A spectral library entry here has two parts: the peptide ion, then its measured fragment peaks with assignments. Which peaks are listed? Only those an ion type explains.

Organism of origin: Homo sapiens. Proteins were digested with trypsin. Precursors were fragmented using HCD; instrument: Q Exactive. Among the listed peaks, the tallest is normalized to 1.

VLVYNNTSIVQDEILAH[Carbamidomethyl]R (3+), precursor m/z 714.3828
(101.071 0.12) imm Q
(102.055 0.05) imm E
(136.075 0.52) imm Y
(175.118 0.13) y1
(183.112 0.10) int(SI-H2O)
(185.127 0.11) int(LA)
(185.164 0.90) a2
(199.179 0.13) int(IL-CO)
(200.138 0.10) int(VQ-CO)
(201.122 0.05) int(SI)
(213.158 1.00) b2
(216.097 0.12) int(NT)
(227.174 0.13) int(IL)
(228.133 0.26) int(VQ)
(229.093 0.04) int(NN)
(235.142 0.13) int(VY-CO)
(263.137 0.05) int(VY)
(278.112 0.10) int(YN)
(312.227 0.05) b3
(330.140 0.04) int(NNT)
(369.197 0.17) y2
(440.236 0.18) y3
(553.317 0.21) y4
(666.394 0.05) y5
(795.434 0.10) y6
(833.913 0.04) y14++
(910.477 0.15) y7
(1021.498 0.05) y8-NH3
(1038.522 0.22) y8
(1137.597 0.28) y9
(1250.659 0.05) y10
(1337.712 0.05) y11
Estimated confidence: 90%

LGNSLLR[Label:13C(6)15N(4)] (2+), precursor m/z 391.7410
(143.117 0.15) a2
(171.112 0.17) b2
(172.071 0.04) int(GN)
(173.128 0.04) int(SL-CO)
(174.087 0.02) int(NS-CO)
(183.112 0.02) int(SL-H2O)
(185.127 0.37) y1
(199.180 0.03) int(LL-CO)
(201.123 0.05) int(SL)
(202.082 0.04) int(NS)
(227.174 0.02) int(LL)
(241.092 0.06) int(GNS-H2O)
(259.103 0.07) int(GNS)
(285.155 0.02) b3
(298.210 0.14) y2
(315.165 0.05) int(NSL)
(344.193 0.02) a4
(354.175 0.05) b4-H2O
(355.159 0.03) b4-NH3
(372.186 0.04) b4
(411.294 0.11) y3
(498.326 0.23) y4
(595.342 0.07) y5-NH3
(612.368 0.36) y5
(652.363 0.21) y6-NH3
(669.389 1.00) y6
Estimated confidence: 99%

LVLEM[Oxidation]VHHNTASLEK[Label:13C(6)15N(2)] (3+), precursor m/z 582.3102
(102.055 0.17) imm E
(104.053 0.20) imm M
(110.072 0.37) imm H
(137.117 0.31) y1-H2O
(155.128 0.22) y1
(185.165 1.00) a2
(213.160 0.26) b2
(266.159 0.10) y2-H2O
(284.169 0.10) y2
(390.171 0.06) int(LEM[Oxidation])
(397.255 0.04) y3
(454.241 0.06) y8++
(484.284 0.07) y4
(522.773 0.06) y9++
(523.271 0.08) y9++ isotope
(645.821 0.05) y11++
(656.371 0.07) y6
(734.885 0.12) y13-CH4SO++
(766.877 0.09) y13++
(767.383 0.09) y13++ isotope
(907.469 0.13) y8
(1044.524 0.06) y9
Estimated confidence: 99%

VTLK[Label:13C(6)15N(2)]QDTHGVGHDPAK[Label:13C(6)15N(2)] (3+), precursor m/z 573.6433
(101.071 0.09) imm Q
(110.071 0.38) imm H
(137.116 1.00) y1-H2O
(141.102 0.12) int(PA-CO)
(155.127 0.41) y1
(169.097 0.16) int(PA)
(173.128 0.18) a2
(183.112 0.11) b2-H2O
(185.092 0.04) int(DP-CO)
(195.088 0.06) int(HG)
(201.123 0.17) b2
(208.153 0.03) y2-H2O
(213.086 0.04) int(DP)
(226.163 0.16) y2
(239.113 0.04) int(TH)
(250.199 0.07) int(LK[Label:13C(6)15N(2)])
(284.124 0.03) int(DPA)
(296.196 0.08) b3-H2O
(310.113 0.12) int(GHD)
(323.216 0.78) y3
(463.238 0.03) y9++
(513.763 0.03) y10++
(540.619 0.07) y15+++
(626.302 0.03) y12-H2O++
(632.322 0.09) y6
(693.396 0.04) b6
(698.851 0.10) b13++
(703.355 0.12) y13++
(731.391 0.04) y7
(759.891 0.07) y14++
(788.413 0.21) y8
Estimated confidence: 99%